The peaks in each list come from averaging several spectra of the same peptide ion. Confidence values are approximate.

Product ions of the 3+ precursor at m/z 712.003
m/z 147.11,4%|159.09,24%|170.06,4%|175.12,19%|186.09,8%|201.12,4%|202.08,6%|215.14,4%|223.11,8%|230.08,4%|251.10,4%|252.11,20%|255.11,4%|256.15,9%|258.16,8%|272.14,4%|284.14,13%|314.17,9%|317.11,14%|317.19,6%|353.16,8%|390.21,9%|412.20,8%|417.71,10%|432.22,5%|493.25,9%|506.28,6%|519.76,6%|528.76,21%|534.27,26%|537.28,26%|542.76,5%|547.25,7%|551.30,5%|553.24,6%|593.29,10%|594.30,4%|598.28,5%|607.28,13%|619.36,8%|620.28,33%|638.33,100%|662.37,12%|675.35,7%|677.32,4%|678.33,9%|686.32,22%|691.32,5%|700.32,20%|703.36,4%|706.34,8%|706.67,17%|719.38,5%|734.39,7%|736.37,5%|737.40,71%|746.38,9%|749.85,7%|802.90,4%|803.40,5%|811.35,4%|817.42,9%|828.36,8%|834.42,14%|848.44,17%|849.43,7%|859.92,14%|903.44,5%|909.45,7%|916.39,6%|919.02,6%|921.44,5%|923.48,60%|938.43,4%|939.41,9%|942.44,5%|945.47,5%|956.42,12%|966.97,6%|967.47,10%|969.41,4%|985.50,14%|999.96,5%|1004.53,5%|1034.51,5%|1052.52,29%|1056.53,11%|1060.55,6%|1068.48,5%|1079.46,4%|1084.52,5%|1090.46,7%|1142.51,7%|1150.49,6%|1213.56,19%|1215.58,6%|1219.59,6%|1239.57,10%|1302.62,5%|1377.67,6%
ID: SNDVNAMRSDVQAAKDDAAR, probability 0.90
Elemental formula: C83H140N30O34S; Calculated monoisotopic mass: 2132.9869 Da; From protein: Major outer membrane lipoprotein Lpp (lpp, P69776); Location: 45-64; Order not shown by the fragments: S1-N2, A6-D10
Peak identities: 175.12 is y1 +R; 317.19 is y3 +AA; 432.22 is y4 +D; 547.25 is y5 +D; 675.35 is y6 +K; 746.38 is y7 +A; 817.42 is y8 +A; 945.47 is y9 +Q; 802.90 is y15(2+); 859.92 is y16(2+) +N; 909.45 is y17(2+) +V; 966.97 is y18(2+) +D; 202.08 is b2 +SN; 317.11 is b3 +D; 1090.46 is b10; 706.34 is parent-NH3(3+); 706.67 is parent-NH3(3+) M+1; 803.40 is y15(2+) M+1; 967.47 is y18(2+) M+1

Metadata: The sample is from Escherichia coli. MS/MS fragmentation: HCD.